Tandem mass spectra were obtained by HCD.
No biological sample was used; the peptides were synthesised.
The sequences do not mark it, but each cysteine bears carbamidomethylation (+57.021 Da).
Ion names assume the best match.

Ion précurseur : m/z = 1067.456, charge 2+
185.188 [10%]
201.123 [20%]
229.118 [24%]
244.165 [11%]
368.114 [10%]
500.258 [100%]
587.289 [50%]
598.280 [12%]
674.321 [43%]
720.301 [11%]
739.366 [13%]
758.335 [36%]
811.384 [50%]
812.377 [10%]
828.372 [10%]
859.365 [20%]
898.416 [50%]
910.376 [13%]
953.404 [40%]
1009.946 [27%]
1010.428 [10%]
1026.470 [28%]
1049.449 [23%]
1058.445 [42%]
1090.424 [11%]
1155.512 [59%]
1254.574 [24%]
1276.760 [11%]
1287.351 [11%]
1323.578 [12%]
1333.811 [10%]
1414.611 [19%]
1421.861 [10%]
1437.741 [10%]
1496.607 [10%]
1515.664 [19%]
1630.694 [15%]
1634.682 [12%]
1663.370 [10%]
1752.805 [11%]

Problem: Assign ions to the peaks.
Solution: y6 at 500.26, y7 +S at 587.29, y8 +S at 674.32, y9 +H at 811.38, y10 +S at 898.42, y11 +Q at 1026.47, y12 +E at 1155.51, y13 +V at 1254.57, y14 +C at 1414.61, y15 +T at 1515.66, y15 2+ at 758.34, y16 +D at 1630.69, y17 2+ +S at 859.37, y19 2+ +ST at 953.40, y20 2+ +L at 1009.95, b2 +DL at 229.12, b7 at 720.30, b15 at 1634.68, b10-H2O at 1090.42, a2 at 201.12, parent-H2O 2+ at 1058.45

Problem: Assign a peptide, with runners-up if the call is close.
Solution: DLSTSDTCVEQSHSSPGGGGR 0.99